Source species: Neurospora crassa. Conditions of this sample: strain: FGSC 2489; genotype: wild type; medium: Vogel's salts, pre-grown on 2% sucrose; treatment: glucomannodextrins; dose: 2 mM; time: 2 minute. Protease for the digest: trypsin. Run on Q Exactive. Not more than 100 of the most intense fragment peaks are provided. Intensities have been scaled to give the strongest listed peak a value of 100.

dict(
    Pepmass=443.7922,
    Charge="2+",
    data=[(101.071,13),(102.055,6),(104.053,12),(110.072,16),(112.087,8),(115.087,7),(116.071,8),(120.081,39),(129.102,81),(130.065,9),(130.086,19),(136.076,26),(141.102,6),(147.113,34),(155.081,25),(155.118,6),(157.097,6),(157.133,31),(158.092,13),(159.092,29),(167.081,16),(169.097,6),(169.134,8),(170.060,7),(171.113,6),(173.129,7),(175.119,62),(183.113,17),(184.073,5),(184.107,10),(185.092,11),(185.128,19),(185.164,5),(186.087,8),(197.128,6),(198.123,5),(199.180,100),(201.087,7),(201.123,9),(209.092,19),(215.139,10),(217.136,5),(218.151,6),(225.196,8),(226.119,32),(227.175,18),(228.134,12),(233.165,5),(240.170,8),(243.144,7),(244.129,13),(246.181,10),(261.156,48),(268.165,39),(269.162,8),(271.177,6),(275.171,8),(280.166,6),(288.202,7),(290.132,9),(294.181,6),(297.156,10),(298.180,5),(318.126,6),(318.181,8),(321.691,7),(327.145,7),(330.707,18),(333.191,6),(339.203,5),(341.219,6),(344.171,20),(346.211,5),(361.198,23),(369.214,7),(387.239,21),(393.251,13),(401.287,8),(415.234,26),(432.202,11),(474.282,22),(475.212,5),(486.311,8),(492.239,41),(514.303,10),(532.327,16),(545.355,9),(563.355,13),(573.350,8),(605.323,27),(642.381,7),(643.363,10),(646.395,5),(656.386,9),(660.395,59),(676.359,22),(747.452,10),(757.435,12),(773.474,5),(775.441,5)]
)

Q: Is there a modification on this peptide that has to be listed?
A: No, none.

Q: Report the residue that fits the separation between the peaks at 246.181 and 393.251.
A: The gap is 147.070, which matches phenylalanine (F), residue mass 147.068.

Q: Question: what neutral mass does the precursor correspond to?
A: The value is 885.570 Da, the product of (m/z − 1.00728) and 2.

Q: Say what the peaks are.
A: 199.180 a2, 129.102 y1-H2O, 120.081 Imm-F, 268.165 int. IPG, 147.113 y1, 415.234 int. PGIF, 130.086 y1-NH3, 227.175 b2, 330.707 y6++, 393.251 y3, 563.355 y5, 246.181 y2, 514.303 int. PGIFV, 318.181 int. GIF

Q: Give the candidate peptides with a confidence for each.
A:
1) IIPGIFVK: very likely

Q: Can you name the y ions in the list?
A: y1, y2, y3, y5 and y6.

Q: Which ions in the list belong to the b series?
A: b2.

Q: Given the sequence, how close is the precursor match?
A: m/z calculated: 443.7917. Resulting error: +1.2 ppm.